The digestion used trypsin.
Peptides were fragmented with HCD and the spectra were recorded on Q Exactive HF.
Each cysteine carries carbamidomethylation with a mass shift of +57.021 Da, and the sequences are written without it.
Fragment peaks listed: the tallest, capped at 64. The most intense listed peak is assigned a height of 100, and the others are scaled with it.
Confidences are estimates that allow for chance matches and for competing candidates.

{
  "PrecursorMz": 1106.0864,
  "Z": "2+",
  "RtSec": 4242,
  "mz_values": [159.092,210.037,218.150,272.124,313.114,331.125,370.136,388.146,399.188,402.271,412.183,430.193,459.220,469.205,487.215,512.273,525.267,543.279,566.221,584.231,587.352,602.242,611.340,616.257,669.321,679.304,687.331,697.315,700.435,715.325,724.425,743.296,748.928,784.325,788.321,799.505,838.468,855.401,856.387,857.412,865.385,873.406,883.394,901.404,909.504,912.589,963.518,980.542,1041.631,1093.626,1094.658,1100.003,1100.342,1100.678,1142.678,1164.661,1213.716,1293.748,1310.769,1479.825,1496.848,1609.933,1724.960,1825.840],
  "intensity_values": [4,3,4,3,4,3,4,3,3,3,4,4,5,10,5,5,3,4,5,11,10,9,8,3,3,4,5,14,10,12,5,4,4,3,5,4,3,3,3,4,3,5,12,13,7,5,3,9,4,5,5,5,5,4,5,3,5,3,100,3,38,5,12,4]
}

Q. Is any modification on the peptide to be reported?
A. None.

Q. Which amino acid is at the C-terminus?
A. Lysine, symbol K.

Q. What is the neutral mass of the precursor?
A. From (m/z − 1.00728) × 2 we get 2210.158 Da.

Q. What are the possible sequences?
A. GDGTGVDIWPATELVINAAIAK, probability 0.99

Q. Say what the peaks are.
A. 218.15 y2+, 402.27 y4+, 587.35 y6+, 700.44 y7+, 799.51 y8+, 912.59 y9+, 1041.63 y10+, 1142.68 y11+, 1213.72 y12+, 1310.77 y13+, 1496.85 y14+, 748.93 y14++, 1609.93 y15+, 1724.96 y16+, 331.13 b4+, 388.15 b5+, 487.22 b6+, 602.24 b7+, 715.33 b8+, 901.40 b9+, 1293.75 y13-NH3+, 1479.83 y14-NH3+, 313.11 b4-H2O+, 370.14 b5-H2O+, 469.21 b6-H2O+, 584.23 b7-H2O+, 697.32 b8-H2O+, 883.39 b9-H2O+, 459.22 a6+, 687.33 a8+, 873.41 a9+, 272.12 GVD internal, 399.19 PATE internal, 512.27 PATEL internal, 611.34 PATELV internal, 159.09 imm(W)